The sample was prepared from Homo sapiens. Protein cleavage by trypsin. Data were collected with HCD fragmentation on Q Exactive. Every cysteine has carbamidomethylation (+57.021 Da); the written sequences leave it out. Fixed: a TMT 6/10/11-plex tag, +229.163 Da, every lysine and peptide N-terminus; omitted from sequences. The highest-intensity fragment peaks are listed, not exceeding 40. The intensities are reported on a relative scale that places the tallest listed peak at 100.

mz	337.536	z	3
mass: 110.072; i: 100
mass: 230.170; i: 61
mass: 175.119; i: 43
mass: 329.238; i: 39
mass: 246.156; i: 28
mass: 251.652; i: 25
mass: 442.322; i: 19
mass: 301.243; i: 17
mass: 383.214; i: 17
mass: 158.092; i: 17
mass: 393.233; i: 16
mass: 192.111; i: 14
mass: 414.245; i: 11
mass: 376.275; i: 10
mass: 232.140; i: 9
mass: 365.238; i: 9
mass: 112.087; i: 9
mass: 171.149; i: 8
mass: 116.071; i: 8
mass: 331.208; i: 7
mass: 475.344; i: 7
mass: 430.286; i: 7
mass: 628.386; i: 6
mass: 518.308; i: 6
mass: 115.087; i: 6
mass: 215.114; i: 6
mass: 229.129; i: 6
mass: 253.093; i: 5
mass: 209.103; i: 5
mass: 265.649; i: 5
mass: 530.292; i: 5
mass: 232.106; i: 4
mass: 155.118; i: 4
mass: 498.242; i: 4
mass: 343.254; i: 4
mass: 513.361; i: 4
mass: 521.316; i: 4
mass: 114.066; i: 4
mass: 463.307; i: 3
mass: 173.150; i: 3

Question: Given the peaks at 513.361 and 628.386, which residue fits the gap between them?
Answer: The gap equals 115.025 and corresponds to aspartate (D), which has a residue mass of 115.027.

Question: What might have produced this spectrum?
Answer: VLADHAR
Assignment confidence: 99%
Could also be: none close

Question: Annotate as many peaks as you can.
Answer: Imm-H (110.072) | Imm-R-NH3 (112.087) | y1-NH3 (158.092) | y1 (175.119) | y3²⁺ (192.111) | int(HA) (209.103) | y2-NH3 (229.129) | whole tag (230.170) | y2 (246.156) | int(DH) (253.093) | a1 (301.243) | b1 (329.238) | y3 (383.214) | b2 (442.322) | y4 (498.242) | b3 (513.361) | b4 (628.386)